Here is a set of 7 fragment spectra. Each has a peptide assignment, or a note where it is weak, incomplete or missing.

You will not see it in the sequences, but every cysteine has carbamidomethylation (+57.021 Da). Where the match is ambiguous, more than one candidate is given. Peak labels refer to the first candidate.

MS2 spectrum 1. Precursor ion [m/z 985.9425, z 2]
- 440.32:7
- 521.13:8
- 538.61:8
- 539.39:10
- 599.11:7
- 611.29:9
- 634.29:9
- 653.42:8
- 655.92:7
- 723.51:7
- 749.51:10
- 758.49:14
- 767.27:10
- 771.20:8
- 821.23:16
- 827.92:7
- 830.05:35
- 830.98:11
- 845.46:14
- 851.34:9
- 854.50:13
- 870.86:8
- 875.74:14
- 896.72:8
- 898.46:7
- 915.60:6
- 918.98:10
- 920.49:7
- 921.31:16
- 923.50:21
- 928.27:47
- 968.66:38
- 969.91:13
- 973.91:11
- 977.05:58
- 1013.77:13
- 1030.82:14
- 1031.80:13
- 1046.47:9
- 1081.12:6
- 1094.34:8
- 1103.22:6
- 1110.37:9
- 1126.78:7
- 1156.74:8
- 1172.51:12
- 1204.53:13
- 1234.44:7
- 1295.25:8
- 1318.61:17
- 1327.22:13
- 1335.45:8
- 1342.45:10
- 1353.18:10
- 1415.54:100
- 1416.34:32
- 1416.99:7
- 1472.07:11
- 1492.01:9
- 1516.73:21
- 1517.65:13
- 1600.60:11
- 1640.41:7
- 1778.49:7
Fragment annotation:
y7	923.50
y10	1204.53
y11	1318.61
y12	1415.54
y13	1516.73
y15++	830.05
b7	653.42
b8	767.27
y4-H3PO4	440.32
y4-NH3	521.13
b6-NH3	539.39
b8-H2O	749.51
parent-H2O++	977.05
y12 M+1	1416.34
y13 M+1	1517.65
Best hit: NVVAATPNPLAGM(ox)T(ph)PS(ph)VR (confidence 0.90)
Modified residues: oxidation on M13, phosphorylation on T14 and phosphorylation on S16 | Formula: C77H133N23O31P2S | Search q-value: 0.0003 | Order not fixed by the main ion series: N1-V3, P9-A11, G12-R18

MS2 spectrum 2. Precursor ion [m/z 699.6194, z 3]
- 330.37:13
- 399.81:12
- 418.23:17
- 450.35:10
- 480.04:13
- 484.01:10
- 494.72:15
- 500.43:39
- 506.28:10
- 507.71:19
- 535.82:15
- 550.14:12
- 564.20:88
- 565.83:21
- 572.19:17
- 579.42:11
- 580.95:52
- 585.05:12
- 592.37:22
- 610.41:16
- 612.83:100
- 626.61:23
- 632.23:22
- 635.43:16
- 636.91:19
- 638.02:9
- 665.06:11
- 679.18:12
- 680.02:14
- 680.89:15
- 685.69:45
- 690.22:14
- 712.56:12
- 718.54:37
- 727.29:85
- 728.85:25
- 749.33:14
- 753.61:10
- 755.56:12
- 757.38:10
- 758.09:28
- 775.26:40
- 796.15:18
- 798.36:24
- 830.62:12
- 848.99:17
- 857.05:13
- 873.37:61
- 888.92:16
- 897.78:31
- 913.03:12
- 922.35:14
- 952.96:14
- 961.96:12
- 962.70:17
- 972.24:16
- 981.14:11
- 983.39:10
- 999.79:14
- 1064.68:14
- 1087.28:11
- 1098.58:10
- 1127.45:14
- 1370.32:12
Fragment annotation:
y4	450.35
y7	727.29
y8	798.36
y8++	399.81
y11++	500.43
y12++	535.82
y13	1127.45
y14++	612.83
b8	873.37
b11	1098.58
b15++	685.69
b17++	796.15
b19++	897.78
b21++	961.96
b15-H3PO4++	636.91
b16-H3PO4++	718.54
b19-H3PO4++	848.99
b19-H2O++	888.92
b21-H3PO4++	913.03
b21-H2O++	952.96
y6 or y13++	564.20
b8-H3PO4 or b18-H3PO4++	775.26
Best hit: SLS(ph)TEM(ox)GAPGAGGSAYGGM(ox)GAR (confidence 0.40) or SLST(ph)EM(ox)GAPGAGGSAYGGM(ox)GAR (confidence 0.30) or S(ph)LSTEM(ox)GAPGAGGSAYGGM(ox)GAR (confidence 0.20)

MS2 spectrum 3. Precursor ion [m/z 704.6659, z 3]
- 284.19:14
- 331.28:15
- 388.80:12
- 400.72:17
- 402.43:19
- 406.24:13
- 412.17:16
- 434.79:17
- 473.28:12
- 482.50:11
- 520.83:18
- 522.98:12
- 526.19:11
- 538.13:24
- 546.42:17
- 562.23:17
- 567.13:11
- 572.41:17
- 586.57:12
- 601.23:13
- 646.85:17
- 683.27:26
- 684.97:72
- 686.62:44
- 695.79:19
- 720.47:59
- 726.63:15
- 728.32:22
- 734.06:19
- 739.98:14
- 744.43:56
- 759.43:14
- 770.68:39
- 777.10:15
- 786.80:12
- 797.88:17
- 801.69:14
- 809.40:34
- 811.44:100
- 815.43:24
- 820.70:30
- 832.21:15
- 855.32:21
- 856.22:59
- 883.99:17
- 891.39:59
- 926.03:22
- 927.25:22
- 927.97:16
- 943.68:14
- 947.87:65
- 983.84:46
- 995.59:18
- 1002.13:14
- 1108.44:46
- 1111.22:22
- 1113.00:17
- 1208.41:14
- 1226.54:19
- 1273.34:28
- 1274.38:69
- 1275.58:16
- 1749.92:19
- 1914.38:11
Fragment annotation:
y3	331.28
y5	473.28
y8	744.43
y9	815.43
b8	856.22
b10++	520.83
b12	1226.54
b14++	684.97
b15++	720.47
b16++	770.68
b17++	820.70
b19++	891.39
b20++	947.87
b21++	983.84
b12-H2O	1208.41
b17-H2O++	811.44
y6 or y13++	572.41
Best hit: S(ph)EGGTSEQLAADAAATVAALAK (confidence 0.80) or SEGGTS(ph)EQLAADAAATVAALAK (confidence 0.05) or something else (confidence 0.15)

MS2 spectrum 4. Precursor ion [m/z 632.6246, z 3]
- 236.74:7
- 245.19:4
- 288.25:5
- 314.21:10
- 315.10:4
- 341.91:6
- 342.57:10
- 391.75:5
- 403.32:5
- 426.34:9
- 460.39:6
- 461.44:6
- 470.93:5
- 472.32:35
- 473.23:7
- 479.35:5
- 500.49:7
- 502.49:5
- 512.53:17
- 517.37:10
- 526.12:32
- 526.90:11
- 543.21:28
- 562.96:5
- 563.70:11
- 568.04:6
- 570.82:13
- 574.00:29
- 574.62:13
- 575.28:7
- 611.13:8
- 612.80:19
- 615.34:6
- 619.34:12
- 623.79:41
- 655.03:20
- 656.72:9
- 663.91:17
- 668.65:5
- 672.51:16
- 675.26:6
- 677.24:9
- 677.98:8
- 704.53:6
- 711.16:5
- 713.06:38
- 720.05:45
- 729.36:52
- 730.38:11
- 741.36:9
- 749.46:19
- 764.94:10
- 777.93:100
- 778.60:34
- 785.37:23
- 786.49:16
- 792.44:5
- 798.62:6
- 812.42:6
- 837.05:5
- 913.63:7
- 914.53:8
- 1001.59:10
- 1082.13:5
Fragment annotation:
y2	288.25
y4	472.32
y4++	236.74
y5	543.21
y6	672.51
y7	729.36
y12++	656.72
y14++	749.46
y15++	777.93
b9	741.36
b14++	612.80
b15++	677.24
b16++	713.06
b13-H2O++	575.28
b14-H3PO4++	563.70
b16-H3PO4++	663.91
b19-H3PO4++	812.42
a5	314.21
y4 M+1	473.23
y7 M+1	730.38
Best hit: GGAGVGGERSS(ph)TAGEAPSLR (confidence 0.45) or GGAGVGGERS(ph)STAGEAPSLR (confidence 0.30) or GGAGVGGERSST(ph)AGEAPSLR (confidence 0.25)

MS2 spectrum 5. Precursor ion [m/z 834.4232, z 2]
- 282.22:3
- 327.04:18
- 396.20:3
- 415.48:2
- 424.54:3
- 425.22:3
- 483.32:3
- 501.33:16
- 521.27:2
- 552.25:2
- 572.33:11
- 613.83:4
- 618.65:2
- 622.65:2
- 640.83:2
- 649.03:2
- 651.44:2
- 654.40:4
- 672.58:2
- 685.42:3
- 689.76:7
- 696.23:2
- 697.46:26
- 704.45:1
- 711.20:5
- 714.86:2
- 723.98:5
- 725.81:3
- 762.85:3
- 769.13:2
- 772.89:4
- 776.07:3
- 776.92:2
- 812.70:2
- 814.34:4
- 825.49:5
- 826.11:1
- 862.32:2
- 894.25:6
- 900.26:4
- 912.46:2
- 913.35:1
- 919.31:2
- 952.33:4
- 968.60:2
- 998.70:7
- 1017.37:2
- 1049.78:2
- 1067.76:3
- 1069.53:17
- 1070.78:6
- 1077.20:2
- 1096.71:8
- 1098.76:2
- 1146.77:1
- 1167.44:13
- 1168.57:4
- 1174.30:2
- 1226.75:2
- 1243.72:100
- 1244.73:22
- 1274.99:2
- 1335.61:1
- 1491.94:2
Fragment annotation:
y6	501.33
y7	572.33
y8	685.42
y14	1243.72
b4	425.22
b9	912.46
b11	1096.71
b12	1167.44
y6-H2O	483.32
b4-H3PO4	327.04
b6-H3PO4	521.27
b9-H3PO4	814.34
b11-H3PO4	998.70
b12-H3PO4	1069.53
parent-H2O++	825.49
b9 M+1	913.35
b12 M+1	1168.57
y14 M+1	1244.73
Best hit: S(ph)GSLPPPPVALAPAGVAS (confidence 0.75) or SGS(ph)LPPPPVALAPAGVAS (confidence 0.20)

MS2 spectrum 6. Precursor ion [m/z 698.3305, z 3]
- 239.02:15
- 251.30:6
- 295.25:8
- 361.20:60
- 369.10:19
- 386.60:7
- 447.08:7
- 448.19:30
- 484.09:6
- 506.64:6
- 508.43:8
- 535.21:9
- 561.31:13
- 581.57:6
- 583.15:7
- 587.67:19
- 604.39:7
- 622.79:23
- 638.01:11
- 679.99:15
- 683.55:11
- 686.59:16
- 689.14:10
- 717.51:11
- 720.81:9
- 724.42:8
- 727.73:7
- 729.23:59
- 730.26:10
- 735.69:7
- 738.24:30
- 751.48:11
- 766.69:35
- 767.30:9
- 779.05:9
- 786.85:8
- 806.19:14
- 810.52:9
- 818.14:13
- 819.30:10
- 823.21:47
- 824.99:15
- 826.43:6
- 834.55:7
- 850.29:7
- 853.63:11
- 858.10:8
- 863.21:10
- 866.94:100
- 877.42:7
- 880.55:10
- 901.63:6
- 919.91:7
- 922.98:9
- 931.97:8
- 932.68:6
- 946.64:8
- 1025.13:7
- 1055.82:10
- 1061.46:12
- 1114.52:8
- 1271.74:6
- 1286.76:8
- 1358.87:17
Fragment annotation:
y3	361.20
y4	448.19
y5	561.31
y7	717.51
b10	1061.46
b11++	587.67
b14++	738.24
b15++	767.30
b16++	823.21
b17++	866.94
y13-H2O++	686.59
b4-H2O	447.08
b6-H3PO4	535.21
b13-H2O++	679.99
b14-H2O++	729.23
b17-H3PO4++	818.14
b17-H2O++	858.10
b13++ or b14-H3PO4++	689.14
Best hit: IS(ph)PSPAAEDLIDSVGLSGER (confidence 0.55) or ISPS(ph)PAAEDLIDSVGLSGER (confidence 0.40)

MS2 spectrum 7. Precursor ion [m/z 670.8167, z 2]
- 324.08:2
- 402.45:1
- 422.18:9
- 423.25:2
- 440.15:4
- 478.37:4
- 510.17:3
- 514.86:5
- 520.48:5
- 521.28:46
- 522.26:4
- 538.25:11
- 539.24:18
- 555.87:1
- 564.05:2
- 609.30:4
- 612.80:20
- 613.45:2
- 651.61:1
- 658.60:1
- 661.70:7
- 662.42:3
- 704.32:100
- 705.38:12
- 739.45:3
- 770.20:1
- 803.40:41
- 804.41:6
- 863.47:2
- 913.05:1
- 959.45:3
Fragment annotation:
y4	478.37
y6	704.32
y7	803.40
y9	959.45
b5	538.25
b8	863.47
y10-H3PO4++	514.86
b4-NH3	422.18
b5-H3PO4	440.15
b6-H3PO4	539.24
a5	510.17
a6	609.30
b4-NH3 M+1	423.25
y6 M+1	705.38
y7 M+1	804.41
Best hit: LTS(ph)GVVPEGVM(ox)R (confidence 0.80) or LT(ph)SGVVPEGVM(ox)R (confidence 0.10)

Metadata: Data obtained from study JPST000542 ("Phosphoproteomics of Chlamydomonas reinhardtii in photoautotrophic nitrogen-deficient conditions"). Enzyme used for proteolysis: trypsin. The mass spectrometer was LTQ Orbitrap. Low-resolution MS/MS; allow 0.5 m/z on fragment masses.